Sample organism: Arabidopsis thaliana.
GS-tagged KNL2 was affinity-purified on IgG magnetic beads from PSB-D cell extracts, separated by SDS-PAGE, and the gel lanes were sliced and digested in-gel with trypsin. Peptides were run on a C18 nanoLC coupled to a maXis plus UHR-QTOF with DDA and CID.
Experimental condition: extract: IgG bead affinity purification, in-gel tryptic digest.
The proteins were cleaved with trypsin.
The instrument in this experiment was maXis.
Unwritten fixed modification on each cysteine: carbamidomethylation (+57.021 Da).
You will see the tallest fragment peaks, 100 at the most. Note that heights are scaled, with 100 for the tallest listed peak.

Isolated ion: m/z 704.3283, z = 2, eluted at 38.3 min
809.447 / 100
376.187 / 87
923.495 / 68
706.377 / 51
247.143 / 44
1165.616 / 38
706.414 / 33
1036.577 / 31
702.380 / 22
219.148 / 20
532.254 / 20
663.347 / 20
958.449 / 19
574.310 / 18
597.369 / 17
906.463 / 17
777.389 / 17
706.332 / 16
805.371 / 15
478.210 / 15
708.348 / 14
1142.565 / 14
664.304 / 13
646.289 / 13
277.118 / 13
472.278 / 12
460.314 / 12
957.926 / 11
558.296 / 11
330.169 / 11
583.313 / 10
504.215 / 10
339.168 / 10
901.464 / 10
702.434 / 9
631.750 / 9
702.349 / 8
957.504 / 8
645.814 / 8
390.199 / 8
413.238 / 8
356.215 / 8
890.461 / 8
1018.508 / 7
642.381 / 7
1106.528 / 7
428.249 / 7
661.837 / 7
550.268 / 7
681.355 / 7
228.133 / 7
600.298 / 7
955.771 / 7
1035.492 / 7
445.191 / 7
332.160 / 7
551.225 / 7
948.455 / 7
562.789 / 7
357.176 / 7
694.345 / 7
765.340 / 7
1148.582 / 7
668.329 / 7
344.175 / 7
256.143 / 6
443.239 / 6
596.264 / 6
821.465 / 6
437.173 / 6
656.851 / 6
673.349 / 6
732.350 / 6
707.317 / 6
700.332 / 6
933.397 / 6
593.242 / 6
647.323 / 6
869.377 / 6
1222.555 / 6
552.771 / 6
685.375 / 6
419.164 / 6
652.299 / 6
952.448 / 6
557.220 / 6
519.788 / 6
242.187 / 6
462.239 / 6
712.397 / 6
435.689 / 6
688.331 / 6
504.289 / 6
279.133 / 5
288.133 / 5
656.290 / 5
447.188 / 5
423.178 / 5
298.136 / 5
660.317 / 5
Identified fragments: [(478.210, "y4"), (593.242, "y5 +D"), (706.332, "y6 +L"), (948.455, "y8 +EI"), (1035.492, "y9 +S"), (1106.528, "y10 +A"), (652.299, "y12-17^2")]
Matches:
- SVDASEILDSEDK | high
Modifications: none | Formula: C57H94N14O27 | Calculated mass: 1406.6413 Da | Share of listed intensity explained: 5% | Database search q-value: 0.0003 | Precursor neutral mass: 1406.642 Da | Order not fixed by the main ion series: S1-D3, E6-I7, S10-K13